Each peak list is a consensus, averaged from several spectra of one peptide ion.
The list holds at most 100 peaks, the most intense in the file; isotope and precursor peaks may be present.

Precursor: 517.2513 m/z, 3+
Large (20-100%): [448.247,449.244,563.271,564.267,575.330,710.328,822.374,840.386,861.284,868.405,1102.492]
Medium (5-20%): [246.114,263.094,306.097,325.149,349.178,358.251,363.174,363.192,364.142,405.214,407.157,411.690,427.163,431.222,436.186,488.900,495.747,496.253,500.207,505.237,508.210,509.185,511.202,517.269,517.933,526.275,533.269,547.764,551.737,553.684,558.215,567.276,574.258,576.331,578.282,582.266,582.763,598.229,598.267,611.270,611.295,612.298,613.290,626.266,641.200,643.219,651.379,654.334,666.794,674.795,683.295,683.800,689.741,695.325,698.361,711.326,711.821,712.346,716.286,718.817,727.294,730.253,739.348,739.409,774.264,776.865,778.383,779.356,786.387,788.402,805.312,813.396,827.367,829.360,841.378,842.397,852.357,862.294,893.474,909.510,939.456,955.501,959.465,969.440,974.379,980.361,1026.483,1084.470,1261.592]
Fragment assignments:
349.178,y3+
448.247,y4+
563.271,y5+
710.328,y6+
868.405,y8+
939.456,y9+
1026.483,y10+
582.266,y11++
683.295,y12++
718.817,y13++
611.295,b5+
739.348,b7+
840.386,b8+
1102.492,b10+
551.737,b10++
431.222,y4-NH3+
505.237,y10-NH3++
674.795,y12-NH3++
822.374,b8-H2O+
411.690,b8-H2O++
969.440,b9-H2O+
1084.470,b10-H2O+
364.142,internal TFD
427.163,internal W[Oxidation]HS
449.244,y4+ isotope
564.267,y5+ isotope
582.763,y11++ isotope
612.298,b5+ isotope
683.800,y12++ isotope
711.326,y6+ isotope
841.378,b8+ isotope
Ranked matches:
* LAW[Oxidation]HSAGTFDVSSR | 99%
Mods: oxidation on W3
Molecular formula: C68H100N20O22
Monoisotopic mass: 1548.7321 Da
Share of listed intensity explained: 52%
Stretches of unproven order: S12-R14

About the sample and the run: The sample comes from Zea mays. How were the ions fragmented? By CID.